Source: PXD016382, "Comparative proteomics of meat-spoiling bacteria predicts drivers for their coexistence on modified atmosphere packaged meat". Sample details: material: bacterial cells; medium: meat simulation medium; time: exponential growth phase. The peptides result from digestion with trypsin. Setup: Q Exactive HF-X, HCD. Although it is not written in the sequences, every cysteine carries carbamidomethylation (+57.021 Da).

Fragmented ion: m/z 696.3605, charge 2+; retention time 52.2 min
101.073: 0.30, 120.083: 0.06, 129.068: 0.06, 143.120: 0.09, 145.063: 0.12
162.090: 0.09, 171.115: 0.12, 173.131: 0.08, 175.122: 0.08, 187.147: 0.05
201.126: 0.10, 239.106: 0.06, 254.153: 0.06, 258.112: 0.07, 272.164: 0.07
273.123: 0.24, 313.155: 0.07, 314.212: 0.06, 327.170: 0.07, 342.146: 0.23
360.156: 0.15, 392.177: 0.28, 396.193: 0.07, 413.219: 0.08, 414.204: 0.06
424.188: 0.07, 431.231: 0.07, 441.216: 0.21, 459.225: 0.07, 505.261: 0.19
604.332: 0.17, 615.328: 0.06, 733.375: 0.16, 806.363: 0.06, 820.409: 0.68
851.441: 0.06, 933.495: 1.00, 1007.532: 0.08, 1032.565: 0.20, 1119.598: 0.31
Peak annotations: Imm-Q at 101.073 | int. IG-CO at 143.120 | b2 at 145.063 | int. IG at 171.115 | int. LS-CO at 173.131 | y1 at 175.122 | int. LS at 201.126 | b3 at 273.123 | b4-H2O at 342.146 | b4 at 360.156 | y3 at 392.177 | a5 at 431.231 | b5-H2O at 441.216 | b5 at 459.225 | y4 at 505.261 | y5 at 604.332 | y11-H2O++ at 615.328 | y6 at 733.375 | y7 at 820.409 | y8 at 933.495 | y9 at 1032.565 | y10 at 1119.598
Candidate: SGQSVLSEVIGCR - 99%
Chemical formula: C56H98N18O21S | Monoisotopic mass: 1390.6875 Da | Precursor mass error: +13.6 ppm | Share of listed intensity explained: 80% | Bonds covered: 10 of 12 | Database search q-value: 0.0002 | From protein: DNA polymerase III PolC-type (polC, A0A1D2JQL0) | Species: Brochothrix thermosphacta | Measured neutral mass: 1390.706 Da | Order not fixed by the main ion series: S1-G2, G11-C12